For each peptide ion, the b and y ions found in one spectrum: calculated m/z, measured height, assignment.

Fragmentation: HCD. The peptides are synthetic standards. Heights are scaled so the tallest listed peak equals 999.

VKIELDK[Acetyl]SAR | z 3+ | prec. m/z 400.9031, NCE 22
167.098 : 30 (y3++) / 175.119 : 90 (y1) / 228.171 : 150 (b2) / 235.652 : 10 (b4++) / 246.156 : 260 (y2) / 252.150 : 290 (y4++) / 292.194 : 40 (b5++) / 309.664 : 230 (y5++)
333.188 : 999 (y3) / 341.255 : 60 (b3) / 349.708 : 90 (b6++) / 366.206 : 160 (y6++) / 430.727 : 20 (y7++) / 434.761 : 60 (b7++) / 470.297 : 150 (b4) / 487.269 : 130 (y8++)
503.294 : 380 (y4) / 551.317 : 629 (y9++) / 583.381 : 110 (b5) / 618.321 : 300 (y5) / 698.408 : 140 (b6) / 731.405 : 160 (y6) / 860.447 : 70 (y7) / 868.514 : 30 (b7)
973.531 : 20 (y8)

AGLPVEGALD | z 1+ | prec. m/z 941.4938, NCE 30
242.150 : 190 (b3) / 247.129 : 150 (y2) / 339.203 : 170 (b4) / 438.271 : 230 (b5) / 504.230 : 210 (y5) / 567.314 : 689 (b6) / 624.335 : 170 (b7) / 695.372 : 480 (b8)
700.351 : 999 (y7) / 808.456 : 140 (b9) / 813.435 : 80 (y8)

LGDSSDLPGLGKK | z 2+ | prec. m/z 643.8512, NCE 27
147.113 : 100 (y1) / 171.113 : 150 (b2) / 275.208 : 30 (y2) / 286.140 : 270 (b3) / 332.229 : 190 (y3) / 373.172 : 140 (b4) / 445.313 : 30 (y4) / 457.769 : 30 (y9++)
460.204 : 40 (b5) / 501.285 : 300 (y10++) / 502.335 : 80 (y5) / 558.798 : 390 (y11++) / 575.231 : 260 (b6) / 587.309 : 609 (y12++) / 599.388 : 999 (y6) / 688.315 : 160 (b7)
712.472 : 350 (y7) / 785.368 : 10 (b8) / 827.499 : 290 (y8) / 842.389 : 30 (b9) / 914.531 : 350 (y9) / 955.473 : 60 (b10) / 1001.563 : 230 (y10) / 1012.495 : 10 (b11)
1116.589 : 150 (y11) / 1140.589 : 30 (b12) / 1173.611 : 190 (y12)

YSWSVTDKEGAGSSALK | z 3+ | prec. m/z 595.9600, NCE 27
147.113 : 80 (y1) / 251.103 : 210 (b2) / 260.197 : 60 (y2) / 418.266 : 20 (y4) / 437.182 : 20 (b3) / 474.261 : 80 (y10++) / 505.298 : 20 (y5) / 524.214 : 20 (b4)
531.775 : 50 (y11++) / 562.320 : 120 (y6) / 582.299 : 460 (y12++) / 631.833 : 380 (y13++) / 633.357 : 30 (y7) / 675.349 : 959 (y14++) / 690.378 : 140 (y8) / 768.389 : 999 (y15++)
811.905 : 779 (y16++) / 819.421 : 140 (y9) / 947.516 : 50 (y10) / 1062.543 : 50 (y11) / 1163.590 : 70 (y12)

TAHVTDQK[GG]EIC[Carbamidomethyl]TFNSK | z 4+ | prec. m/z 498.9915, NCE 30
147.113 : 210 (y1) / 173.092 : 100 (b2) / 234.145 : 300 (y2) / 248.132 : 40 (y4++) / 310.151 : 410 (b3) / 313.151 : 120 (b6++) / 348.188 : 529 (y3) / 378.671 : 90 (y6++)
409.219 : 330 (b4) / 495.256 : 759 (y4) / 498.249 : 200 (b8++) / 500.237 : 60 (b12+++) / 510.267 : 170 (b5) / 562.770 : 230 (b9++) / 596.304 : 999 (y5) / 619.312 : 200 (b10++)
620.803 : 190 (y9++) / 625.294 : 350 (b6) / 631.304 : 70 (y15+++) / 753.353 : 280 (b7) / 756.334 : 589 (y6) / 869.419 : 130 (y7) / 998.461 : 60 (y8)

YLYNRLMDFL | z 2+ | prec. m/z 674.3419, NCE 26
132.102 : 151 (y1) / 277.155 : 379 (b2) / 279.170 : 272 (y2) / 394.197 : 45 (y3) / 535.260 : 166 (b8++) / 710.362 : 61 (b5) / 794.423 : 45 (y6) / 823.446 : 151 (b6)
908.466 : 197 (y7) / 954.487 : 379 (b7) / 1069.514 : 681 (b8) / 1071.529 : 999 (y8) / 1184.613 : 106 (y9) / 1216.582 : 227 (b9)

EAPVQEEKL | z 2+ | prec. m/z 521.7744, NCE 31
132.102 : 40 (y1) / 201.087 : 380 (b2) / 260.197 : 70 (y2) / 389.239 : 90 (y3) / 421.735 : 999 (y7++) / 518.282 : 80 (y4) / 646.341 : 330 (y5) / 745.409 : 200 (y6)
842.462 : 829 (y7)

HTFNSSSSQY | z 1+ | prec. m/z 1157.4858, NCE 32
239.114 : 999 (b2) / 310.140 : 130 (y2) / 386.182 : 240 (b3) / 500.225 : 410 (b4) / 587.257 : 290 (b5) / 761.321 : 160 (b7) / 848.353 : 180 (b8) / 976.412 : 290 (b9)

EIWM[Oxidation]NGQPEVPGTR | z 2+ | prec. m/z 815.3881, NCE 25
175.119 : 20 (y1) / 243.134 : 20 (b2) / 333.188 : 20 (y3) / 429.213 : 40 (b3) / 430.241 : 999 (y4) / 529.309 : 100 (y5) / 576.249 : 40 (b4) / 601.285 : 20 (y11++)
658.352 : 20 (y6) / 690.292 : 30 (b5) / 694.325 : 190 (y12++) / 747.313 : 40 (b6) / 755.405 : 799 (y7) / 875.372 : 130 (b7) / 883.463 : 50 (y8) / 940.485 : 110 (y9)
1054.528 : 130 (y10) / 1101.467 : 10 (b9) / 1200.535 : 100 (b10) / 1201.563 : 100 (y11) / 1387.642 : 20 (y12)

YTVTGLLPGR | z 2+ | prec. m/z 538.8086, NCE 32
175.119 : 40 (y1) / 232.140 : 20 (y2) / 265.118 : 280 (b2) / 329.193 : 310 (y3) / 357.219 : 20 (y7++) / 364.187 : 10 (b3) / 442.277 : 220 (y4) / 465.234 : 30 (b4)
555.361 : 130 (y5) / 612.383 : 659 (y6) / 713.430 : 999 (y7) / 812.499 : 579 (y8) / 913.547 : 130 (y9)

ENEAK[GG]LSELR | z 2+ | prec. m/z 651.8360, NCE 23
175.119 : 160 (y1) / 244.093 : 140 (b2) / 288.203 : 290 (y2) / 373.135 : 150 (b3) / 417.246 : 180 (y3) / 430.253 : 50 (y6++) / 444.173 : 80 (b4) / 465.772 : 110 (y7++)
504.278 : 759 (y4) / 530.293 : 160 (y8++) / 587.315 : 150 (y9++) / 617.362 : 999 (y5) / 686.310 : 200 (b5) / 799.394 : 150 (b6) / 859.500 : 390 (y6) / 886.427 : 50 (b7)
930.537 : 310 (y7) / 1015.469 : 70 (b8) / 1059.579 : 170 (y8) / 1128.553 : 50 (b9)

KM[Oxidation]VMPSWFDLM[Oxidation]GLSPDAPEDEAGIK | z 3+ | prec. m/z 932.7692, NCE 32
147.113 : 80 (y1) / 260.197 : 20 (y2) / 276.138 : 60 (b2) / 317.218 : 70 (y3) / 375.206 : 80 (b3) / 388.255 : 170 (y4) / 429.714 : 130 (y8++) / 465.232 : 50 (y9++)
506.247 : 320 (b4) / 517.298 : 140 (y5) / 569.757 : 70 (b9++) / 571.272 : 280 (y11++) / 614.788 : 70 (y12++) / 626.299 : 60 (b10++) / 632.325 : 110 (y6) / 690.331 : 80 (b6)
699.816 : 20 (b11++) / 728.327 : 60 (b12++) / 761.368 : 60 (y7) / 858.420 : 719 (y8) / 876.411 : 150 (b7) / 929.457 : 450 (y9) / 1023.479 : 90 (b8) / 1044.484 : 200 (y10)
1138.506 : 190 (b9) / 1141.537 : 999 (y11) / 1228.569 : 519 (y12) / 1251.590 : 60 (b10) / 1341.653 : 50 (y13) / 1398.675 : 150 (y14) / 1455.647 : 30 (b12)

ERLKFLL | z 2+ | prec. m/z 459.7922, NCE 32
132.102 : 379 (y1) / 245.186 : 430 (y2) / 286.151 : 190 (b2) / 317.220 : 51 (y5++) / 337.703 : 582 (b5++) / 394.245 : 797 (b6++) / 395.271 : 114 (y6++) / 399.235 : 89 (b3)
520.349 : 25 (y4) / 527.330 : 999 (b4) / 633.433 : 25 (y5) / 674.398 : 986 (b5) / 787.482 : 329 (b6)

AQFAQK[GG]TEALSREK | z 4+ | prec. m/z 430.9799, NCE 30
147.113 : 190 (y1) / 200.103 : 919 (b2) / 260.148 : 50 (y4++) / 276.155 : 40 (y2) / 316.690 : 150 (y5++) / 347.171 : 350 (b3) / 352.208 : 340 (y6++) / 392.551 : 50 (y9+++)
416.730 : 170 (y7++) / 418.208 : 60 (b4) / 432.257 : 120 (y3) / 458.916 : 90 (y11+++) / 467.254 : 490 (y8++) / 507.939 : 170 (y12+++) / 519.289 : 999 (y4) / 588.323 : 430 (y9++)
632.373 : 749 (y5) / 652.352 : 210 (y10++) / 687.870 : 529 (y11++) / 703.410 : 869 (y6) / 832.452 : 350 (y7) / 933.500 : 330 (y8)